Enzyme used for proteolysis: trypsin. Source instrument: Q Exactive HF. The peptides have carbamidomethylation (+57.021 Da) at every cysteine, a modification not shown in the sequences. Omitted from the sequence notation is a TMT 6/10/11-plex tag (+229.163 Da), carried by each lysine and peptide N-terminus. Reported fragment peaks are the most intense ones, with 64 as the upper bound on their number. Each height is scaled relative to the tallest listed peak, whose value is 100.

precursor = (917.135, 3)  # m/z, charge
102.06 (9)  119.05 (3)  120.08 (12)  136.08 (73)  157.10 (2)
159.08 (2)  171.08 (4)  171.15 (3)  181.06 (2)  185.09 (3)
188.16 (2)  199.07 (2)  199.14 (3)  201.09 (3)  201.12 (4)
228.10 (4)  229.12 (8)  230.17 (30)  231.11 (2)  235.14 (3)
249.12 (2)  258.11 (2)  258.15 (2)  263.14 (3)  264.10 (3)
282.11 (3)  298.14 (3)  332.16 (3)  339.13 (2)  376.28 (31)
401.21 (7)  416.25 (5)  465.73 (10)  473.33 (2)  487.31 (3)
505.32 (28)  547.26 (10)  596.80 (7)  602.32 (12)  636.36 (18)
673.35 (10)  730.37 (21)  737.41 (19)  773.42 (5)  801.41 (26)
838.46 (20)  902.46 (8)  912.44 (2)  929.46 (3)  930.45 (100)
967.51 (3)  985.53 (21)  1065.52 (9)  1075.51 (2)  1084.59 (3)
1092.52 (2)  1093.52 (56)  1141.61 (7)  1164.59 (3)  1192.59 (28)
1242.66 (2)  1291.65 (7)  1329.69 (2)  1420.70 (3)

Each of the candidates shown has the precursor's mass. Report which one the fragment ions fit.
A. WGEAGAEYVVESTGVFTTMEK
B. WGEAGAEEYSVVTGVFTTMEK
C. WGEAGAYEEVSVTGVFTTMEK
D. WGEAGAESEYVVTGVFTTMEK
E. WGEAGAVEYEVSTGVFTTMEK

WGEAGAEYVVESTGVFTTMEK, option A.

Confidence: firm
Interpreted peaks: 102.06 Imm-E | 120.08 Imm-F | 136.08 Imm-Y | 157.10 int. GV | 159.08 int. TG | 171.15 int. VV-CO | 199.14 int. VV | 201.09 int. EA | 201.12 int. VE-CO | 229.12 int. VE | 230.17 intact tag | 231.11 int. FT-H2O | 235.14 int. YV-CO | 249.12 int. FT | 258.11 int. GEA | 258.15 int. TGV | 263.14 int. YV | 376.28 y1 | 416.25 b1 | 487.31 y2-H2O | 505.32 y2 | 602.32 b3 | 636.36 y3 | 673.35 b4 | 730.37 b5 | 737.41 y4 | 773.42 a6 | 801.41 b6 | 838.46 y5 | 902.46 a7 | 912.44 b7-H2O | 930.45 b7 | 967.51 y6-H2O | 985.53 y6 | 1065.52 a8 | 1075.51 b8-H2O | 1084.59 y7 | 1093.52 b8 | 1141.61 y8 | 1164.59 a9 | 1192.59 b9 | 1242.66 y9 | 1291.65 b10 | 1329.69 y10 | 1420.70 b11